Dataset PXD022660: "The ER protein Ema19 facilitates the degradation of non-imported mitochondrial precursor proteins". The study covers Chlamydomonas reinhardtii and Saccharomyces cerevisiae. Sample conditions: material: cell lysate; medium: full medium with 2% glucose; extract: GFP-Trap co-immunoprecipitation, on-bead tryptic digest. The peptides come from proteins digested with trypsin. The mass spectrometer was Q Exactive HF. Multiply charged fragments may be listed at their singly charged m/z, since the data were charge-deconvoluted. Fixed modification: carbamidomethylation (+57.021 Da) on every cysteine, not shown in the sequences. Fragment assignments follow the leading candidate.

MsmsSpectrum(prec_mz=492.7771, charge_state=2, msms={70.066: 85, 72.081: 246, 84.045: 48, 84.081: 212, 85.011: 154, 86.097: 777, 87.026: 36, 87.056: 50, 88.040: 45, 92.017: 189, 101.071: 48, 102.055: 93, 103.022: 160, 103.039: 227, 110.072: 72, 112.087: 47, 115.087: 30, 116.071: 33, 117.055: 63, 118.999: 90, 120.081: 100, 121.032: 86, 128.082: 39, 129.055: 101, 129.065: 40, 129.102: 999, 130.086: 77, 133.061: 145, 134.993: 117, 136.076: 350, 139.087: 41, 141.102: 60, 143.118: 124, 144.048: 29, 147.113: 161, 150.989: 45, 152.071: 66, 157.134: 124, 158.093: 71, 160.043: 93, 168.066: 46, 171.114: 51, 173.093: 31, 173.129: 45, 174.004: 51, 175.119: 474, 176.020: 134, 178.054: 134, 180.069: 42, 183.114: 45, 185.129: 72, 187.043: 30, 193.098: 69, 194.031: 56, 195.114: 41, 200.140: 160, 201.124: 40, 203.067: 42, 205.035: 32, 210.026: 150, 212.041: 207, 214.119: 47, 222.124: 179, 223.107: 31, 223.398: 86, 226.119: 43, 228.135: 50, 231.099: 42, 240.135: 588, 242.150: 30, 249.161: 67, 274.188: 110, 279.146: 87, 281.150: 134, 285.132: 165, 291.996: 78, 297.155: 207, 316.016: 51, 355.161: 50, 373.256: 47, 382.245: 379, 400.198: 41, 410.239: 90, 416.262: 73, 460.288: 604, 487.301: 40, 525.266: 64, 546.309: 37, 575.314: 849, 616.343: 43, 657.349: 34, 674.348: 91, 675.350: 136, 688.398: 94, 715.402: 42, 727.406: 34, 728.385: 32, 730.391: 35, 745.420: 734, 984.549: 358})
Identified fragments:
575.314 y5
86.097 imm L/I
745.420 y7
460.288 y4
240.135 b2
175.119 y1
382.245 a4
984.549 parent
72.081 imm V
84.081 imm K-NH3
297.155 b3
222.124 b2-H2O
274.188 y2
688.398 y6
410.239 b4
279.146 b3-H2O
158.093 y1-NH3
525.266 b5
84.045 a1
101.071 imm Q
373.256 y3
112.087 imm R-NH3
88.040 imm D
727.406 y7-H2O
223.107 b2-NH3
Likeliest peptide: [Gln->pyro-Glu]-QKGIDSVVR, 99%
Modifications: cyclisation to pyroglutamate on the N-terminus
Formula: C42H73N13O14
Calculated monoisotopic mass: 983.5400 Da
Intensity explained: 48%
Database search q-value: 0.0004
Source protein: Large ribosomal subunit protein eL32 (RPL32, P38061)
Position in protein: 35-43
Organism: Saccharomyces cerevisiae
Observed mass: 983.540 Da
Stretches of unproven order: Q1-K2